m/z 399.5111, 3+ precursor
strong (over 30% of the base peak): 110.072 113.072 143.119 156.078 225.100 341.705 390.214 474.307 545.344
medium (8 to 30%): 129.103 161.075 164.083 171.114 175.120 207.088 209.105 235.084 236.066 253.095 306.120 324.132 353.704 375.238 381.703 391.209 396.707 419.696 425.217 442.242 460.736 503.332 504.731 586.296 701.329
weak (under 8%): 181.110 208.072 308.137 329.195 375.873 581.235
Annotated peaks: y1 = 175.120; y3 = 329.195; y6 = 586.296; y7 = 701.329; y8²⁺ = 419.696; y10²⁺ = 504.731; b6²⁺ = 306.120; a2 = 161.075; Imm-H = 110.072
Possible sequences: {"GMP[+15.9949]GHN[+0.9840]GEAGPR": "50%"}

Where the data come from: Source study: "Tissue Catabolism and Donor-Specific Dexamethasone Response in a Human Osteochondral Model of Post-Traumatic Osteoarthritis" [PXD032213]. Species: Homo sapiens. Conditions of this sample: material: explant culture medium; clinical group: normal (Collins grade 0-1); treatment: mechanical injury + TNF-alpha/IL-6/sIL-6R; dose: 60% strain impact; 25 ng/mL TNF-alpha + 50 ng/mL IL-6 + 250 ng/mL sIL-6R; time: pooled medium days 3-21; medium: low-glucose phenol red-free DMEM. Proteins were cut into peptides with trypsin. Fragmentation: HCD; instrument: Q Exactive HF-X.